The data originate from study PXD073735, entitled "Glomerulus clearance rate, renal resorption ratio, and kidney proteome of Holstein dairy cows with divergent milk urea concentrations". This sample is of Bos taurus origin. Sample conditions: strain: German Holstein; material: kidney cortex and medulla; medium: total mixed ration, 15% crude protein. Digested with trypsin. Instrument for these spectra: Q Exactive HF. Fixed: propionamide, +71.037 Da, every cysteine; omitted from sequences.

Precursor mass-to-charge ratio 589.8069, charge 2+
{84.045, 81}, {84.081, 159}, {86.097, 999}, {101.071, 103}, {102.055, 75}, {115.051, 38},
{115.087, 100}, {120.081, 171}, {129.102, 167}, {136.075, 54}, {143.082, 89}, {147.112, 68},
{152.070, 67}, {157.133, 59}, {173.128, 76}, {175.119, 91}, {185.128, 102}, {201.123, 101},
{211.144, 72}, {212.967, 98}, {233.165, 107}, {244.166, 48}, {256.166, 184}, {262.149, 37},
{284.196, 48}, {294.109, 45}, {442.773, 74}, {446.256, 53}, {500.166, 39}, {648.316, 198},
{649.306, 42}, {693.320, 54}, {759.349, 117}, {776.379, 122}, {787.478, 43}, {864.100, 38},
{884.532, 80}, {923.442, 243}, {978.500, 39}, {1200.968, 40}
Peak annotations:
147.112 → y1
446.256 → y4
648.316 → y6
776.379 → y7
923.442 → y8
143.082 → b2
256.166 → b3
129.102 → y1-H2O
759.349 → y7-NH3
115.087 → a2
157.133 → int(AI-CO)
185.128 → int(AI)
84.045 → imm. Q-NH3
84.081 → imm. K-NH3
86.097 → imm. L/I
101.071 → imm. Q
120.081 → imm. F
Candidate peptides:
#1 AAIFQSDDALK - very strong, 99%
Modified residues: none
Elemental formula: C52H83N13O18
Precursor mass error: +1.1 ppm
Share of listed intensity explained: 68%
Backbone bonds with an ion: 6 of 10
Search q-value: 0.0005
Source protein: Solute carrier family 12 member 6 (SLC12A6, F1N2X1)
Residues: 299-309
Neutral mass: 1177.599 Da
Residues whose order the peaks leave open: S6-D7, D8-L10